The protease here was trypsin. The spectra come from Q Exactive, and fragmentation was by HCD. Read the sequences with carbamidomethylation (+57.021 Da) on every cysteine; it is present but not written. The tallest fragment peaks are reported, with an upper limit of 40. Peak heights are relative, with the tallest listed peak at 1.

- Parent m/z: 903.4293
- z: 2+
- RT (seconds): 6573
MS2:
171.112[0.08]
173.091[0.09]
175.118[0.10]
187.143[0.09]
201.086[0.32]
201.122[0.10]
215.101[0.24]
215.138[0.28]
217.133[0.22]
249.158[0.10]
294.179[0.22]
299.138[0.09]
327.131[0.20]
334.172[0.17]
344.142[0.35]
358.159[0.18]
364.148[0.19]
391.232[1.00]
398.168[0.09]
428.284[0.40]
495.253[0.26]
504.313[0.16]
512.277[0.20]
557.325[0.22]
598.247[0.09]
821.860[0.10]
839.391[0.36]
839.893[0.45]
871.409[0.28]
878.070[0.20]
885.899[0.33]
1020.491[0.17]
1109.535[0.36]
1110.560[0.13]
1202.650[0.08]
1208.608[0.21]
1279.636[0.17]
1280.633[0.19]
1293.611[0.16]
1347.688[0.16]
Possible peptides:
#1 AEYYAVTDTEALNAFK - 0.90
Calculated monoisotopic mass: 1804.8519 Da
Share of listed intensity explained: 21%
Order not shown by the fragments: A1-E2, T7-A14, F15-K16
Identified fragments: 173.09 = a2, 201.09 = b2, 294.18 = y2, 364.15 = b3, 598.25 = b5, 1109.54 = y10, 1208.61 = y11, 1279.64 = y12, 1280.63 = y12 iso1